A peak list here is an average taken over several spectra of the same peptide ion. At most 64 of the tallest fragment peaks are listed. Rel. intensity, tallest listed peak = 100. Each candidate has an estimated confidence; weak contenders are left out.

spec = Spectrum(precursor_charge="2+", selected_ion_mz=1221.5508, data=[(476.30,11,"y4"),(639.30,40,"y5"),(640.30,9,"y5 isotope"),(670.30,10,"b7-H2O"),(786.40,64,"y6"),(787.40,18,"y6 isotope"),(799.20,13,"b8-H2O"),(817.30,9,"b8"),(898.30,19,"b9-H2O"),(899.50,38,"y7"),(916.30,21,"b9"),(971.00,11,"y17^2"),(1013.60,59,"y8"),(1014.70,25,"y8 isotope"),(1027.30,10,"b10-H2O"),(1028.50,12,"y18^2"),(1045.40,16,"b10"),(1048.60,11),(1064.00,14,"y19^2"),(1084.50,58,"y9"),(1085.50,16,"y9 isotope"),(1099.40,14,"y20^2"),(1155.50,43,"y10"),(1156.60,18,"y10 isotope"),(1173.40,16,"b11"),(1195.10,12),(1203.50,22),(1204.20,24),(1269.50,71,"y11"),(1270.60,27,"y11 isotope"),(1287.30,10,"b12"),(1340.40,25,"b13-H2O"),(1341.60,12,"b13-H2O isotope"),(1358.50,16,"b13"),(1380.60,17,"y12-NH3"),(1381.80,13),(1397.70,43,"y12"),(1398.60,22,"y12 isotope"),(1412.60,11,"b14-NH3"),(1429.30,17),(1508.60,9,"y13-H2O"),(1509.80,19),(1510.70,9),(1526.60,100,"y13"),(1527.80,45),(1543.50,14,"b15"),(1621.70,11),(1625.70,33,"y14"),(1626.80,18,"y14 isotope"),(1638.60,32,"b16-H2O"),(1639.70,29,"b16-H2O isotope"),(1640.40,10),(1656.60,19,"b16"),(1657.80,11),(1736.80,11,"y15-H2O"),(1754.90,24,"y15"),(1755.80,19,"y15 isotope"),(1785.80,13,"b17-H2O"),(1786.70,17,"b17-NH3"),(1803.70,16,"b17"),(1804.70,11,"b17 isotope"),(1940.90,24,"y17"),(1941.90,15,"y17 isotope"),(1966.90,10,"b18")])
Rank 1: EDAADGEEVEQNAANLFYESLK (confidence 0.99)
Formula: C104H156N26O42 | Monoisotopic mass: 2441.0870 Da | Intensity explained: 86%

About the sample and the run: The analysed material came from Schizosaccharomyces pombe. The peptide ions were fragmented by CID. Fragment m/z values are accurate only to about 0.5.